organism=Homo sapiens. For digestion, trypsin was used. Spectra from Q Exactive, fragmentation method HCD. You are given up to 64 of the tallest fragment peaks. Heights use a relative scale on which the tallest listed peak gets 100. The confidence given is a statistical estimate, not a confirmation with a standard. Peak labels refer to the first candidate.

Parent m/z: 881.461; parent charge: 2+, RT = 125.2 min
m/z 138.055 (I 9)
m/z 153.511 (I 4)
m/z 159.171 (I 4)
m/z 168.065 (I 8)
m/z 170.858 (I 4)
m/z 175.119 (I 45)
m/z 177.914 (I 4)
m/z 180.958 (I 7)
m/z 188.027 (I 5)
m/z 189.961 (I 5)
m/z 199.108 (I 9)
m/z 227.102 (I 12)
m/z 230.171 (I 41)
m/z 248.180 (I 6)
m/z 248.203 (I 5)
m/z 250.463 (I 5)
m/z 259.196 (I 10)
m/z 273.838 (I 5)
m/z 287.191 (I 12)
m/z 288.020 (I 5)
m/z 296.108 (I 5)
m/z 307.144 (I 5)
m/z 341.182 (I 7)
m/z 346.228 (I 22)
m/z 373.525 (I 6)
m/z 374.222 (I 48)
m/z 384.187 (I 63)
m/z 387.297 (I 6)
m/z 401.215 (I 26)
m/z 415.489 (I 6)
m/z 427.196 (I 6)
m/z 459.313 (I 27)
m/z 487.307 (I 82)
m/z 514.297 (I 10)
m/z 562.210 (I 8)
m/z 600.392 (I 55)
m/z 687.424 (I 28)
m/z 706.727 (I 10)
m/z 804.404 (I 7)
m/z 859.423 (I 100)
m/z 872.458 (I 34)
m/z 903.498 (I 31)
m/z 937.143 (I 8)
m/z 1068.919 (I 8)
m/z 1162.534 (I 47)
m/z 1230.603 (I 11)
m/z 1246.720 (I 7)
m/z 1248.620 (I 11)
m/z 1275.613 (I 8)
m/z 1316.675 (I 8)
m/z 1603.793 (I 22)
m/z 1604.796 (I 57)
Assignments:
ion	m/z
y1 +R	175.119
y3 +PE	401.215
y4 +L	514.297
y8	859.423
y11 +STD	1162.534
y12 +I	1275.613
b1 +[+229.1629]-G	287.191
b2 +S	374.222
b3 +L	487.307
b4 +I	600.392
b5 +S	687.424
b7 +TD	903.498
b11	1248.620
y3-17	384.187
b11-18	1230.603
a1	259.196
a2	346.228
a3	459.313
prec-18(2+)	872.458
internal-PE-28	199.108
internal-PE	227.102
whole tag	230.171
Putative IDs:
- [+229.1629]-GSLISTDSGNSLPER (confidence 99%)
Modified residues: a TMT 6/10/11-plex tag on the N-terminus
Bond coverage: 9 of 14
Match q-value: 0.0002
From protein: Dedicator of cytokinesis protein 9 (DOCK9, Q9BZ29)
Species: Homo sapiens
Neutral mass: 1760.907 Da
Order not shown by the fragments: T6-D7, S8-S11, P13-E14